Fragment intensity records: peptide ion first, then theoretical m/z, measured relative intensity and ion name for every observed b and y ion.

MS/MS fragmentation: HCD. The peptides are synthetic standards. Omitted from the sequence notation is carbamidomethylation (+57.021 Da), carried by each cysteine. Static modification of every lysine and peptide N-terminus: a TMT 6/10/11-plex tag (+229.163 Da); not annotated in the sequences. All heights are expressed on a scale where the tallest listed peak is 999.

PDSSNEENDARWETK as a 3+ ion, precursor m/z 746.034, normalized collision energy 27
376.276 30 y1
442.250 200 b2
477.323 80 y2
510.295 999 y6++
529.282 20 b3
567.809 20 y7++
606.366 40 y3
616.314 20 b4
624.830 70 y8++
689.352 50 y9++
722.829 50 b11++
730.357 20 b5
792.445 40 y4
859.399 30 b6
880.390 20 b13++
897.926 80 y13++
988.442 20 b7
1217.512 100 b9

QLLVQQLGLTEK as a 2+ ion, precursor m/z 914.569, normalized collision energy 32
358.229 669 b1
376.276 480 y1
471.313 699 b2
505.318 210 y2
584.397 999 b3
606.366 430 y3
683.465 849 b4
719.450 140 y4
776.472 759 y5
811.524 480 b5
889.556 470 y6
939.582 500 b6
1017.614 390 y7
1052.667 390 b7
1109.688 180 b8
1145.673 609 y8
1222.772 180 b9
1244.741 490 y9
1323.820 60 b10
1357.825 300 y10
1452.862 110 b11
1470.909 320 y11

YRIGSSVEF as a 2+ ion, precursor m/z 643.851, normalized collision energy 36
166.086 300 y1
295.129 40 y2
360.224 30 b4++
393.234 40 b1
403.740 50 b5++
447.256 430 b6++
496.790 230 b7++
549.335 60 b2
561.311 999 b8++
719.440 10 b4
738.367 10 y7
806.472 30 b5
893.504 170 b6
992.573 110 b7
1121.615 90 b8

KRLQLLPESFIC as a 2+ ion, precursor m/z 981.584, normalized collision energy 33
179.048 230 y1
292.133 160 y2
439.201 30 y3
526.233 20 y4
587.428 60 b1
605.924 450 b6++
654.450 40 b7++
718.971 470 b8++
743.529 30 b2
752.328 220 y6
762.487 490 b9++
836.022 999 b10++
865.412 40 y7
892.564 679 b11++
984.672 30 b4
1097.756 60 b5
1210.840 220 b6
1436.935 30 b8
1671.036 30 b10

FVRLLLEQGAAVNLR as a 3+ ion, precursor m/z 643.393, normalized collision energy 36
175.119 111 y1
288.203 14 y2
316.708 37 b3++
373.250 8 b4++
377.239 17 b1
402.246 19 y3
414.738 1 y8++
429.792 18 b5++
476.307 13 b2
486.334 18 b6++
501.314 21 y4
550.855 62 b7++
572.352 34 y5
614.884 27 b8++
632.408 4 b3
643.389 999 y6
678.914 84 b10++
700.410 99 y7
714.432 119 b11++
726.936 4 y13++
745.492 1 b4
763.966 39 b12++
776.470 11 y14++
820.988 55 b13++
828.469 67 y8
858.576 6 b5
877.530 18 b14++
957.511 43 y9
971.660 4 b6
1070.595 24 y10
1100.703 8 b7
1183.679 11 y11
1228.761 1 b8
1285.783 2 b9
1296.763 10 y12
1356.820 2 b10
1427.857 5 b11
1640.969 1 b13

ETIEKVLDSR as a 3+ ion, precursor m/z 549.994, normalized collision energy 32
175.119 10 y1
262.151 390 y2
473.798 10 y6++
530.326 30 b5++
579.860 30 b6++
636.402 30 b7++
645.385 20 y9++
693.916 999 b8++
737.432 20 b9++

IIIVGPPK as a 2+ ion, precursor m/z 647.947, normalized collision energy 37
343.254 669 b1
376.276 220 y1
456.338 719 b2
473.328 170 y2
569.422 619 b3
570.381 539 y3
627.403 999 y4
668.491 370 b4
725.512 320 b5
726.471 470 y5
822.565 10 b6
839.555 300 y6
952.639 270 y7

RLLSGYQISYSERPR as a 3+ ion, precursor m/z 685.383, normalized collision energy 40
175.119 929 y1
193.639 100 b1++
214.640 200 y3++
250.181 60 b2++
272.172 460 y2
322.677 50 y5++
350.239 70 b4++
378.750 240 b5++
386.271 170 b1
404.209 60 y6++
428.273 120 y3
447.725 120 y7++
460.282 280 b6++
504.267 70 y8++
524.311 999 b7++
557.315 60 y4
568.296 50 y9++
580.853 230 b8++
624.369 220 b9++
644.347 300 y5
756.493 270 b5
807.411 180 y6
813.938 80 b12++
894.443 420 y7
919.556 460 b6
940.515 190 b14++
1007.527 140 y8
1047.615 330 b7

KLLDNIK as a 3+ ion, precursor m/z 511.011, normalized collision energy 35
294.218 220 b1++
350.760 250 b2++
376.276 280 y1
407.302 260 b3++
464.815 999 b4++
489.360 100 y2
521.837 260 b5++
578.379 120 b6++
603.403 490 y3
718.430 270 y4
813.596 10 b3
831.514 120 y5
928.623 70 b4
944.598 90 y6
1042.666 70 b5
1155.750 30 b6

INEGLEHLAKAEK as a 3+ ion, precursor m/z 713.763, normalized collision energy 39
343.254 729 b1
376.276 999 y1
457.297 390 b2
467.310 270 y4++
502.829 470 y5++
505.318 360 y2
511.777 559 b7++
559.371 629 y6++
568.319 80 b8++
576.355 749 y3
586.340 430 b3
603.838 70 b9++
627.900 689 y7++
643.361 460 b4
692.422 450 y8++
756.445 430 b5
777.474 410 y10++
782.467 260 b10++
817.985 170 b11++
841.996 110 y11++
882.506 170 b12++
885.488 919 b6
899.017 430 y12++
933.613 250 y4
1004.650 380 y5
1022.547 320 b7
1117.734 120 y6
1135.631 140 b8
1206.668 60 b9

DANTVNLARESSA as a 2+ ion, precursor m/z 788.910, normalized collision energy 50
177.087 120 y2
345.197 999 b1
416.234 390 b2
530.277 849 b3
549.263 90 y5
620.300 30 y6
631.325 879 b4
730.393 240 b5
733.384 40 y7
844.436 310 b6
946.495 30 y9
957.520 30 b7
1028.557 30 b8
1161.586 40 y11
1232.623 50 y12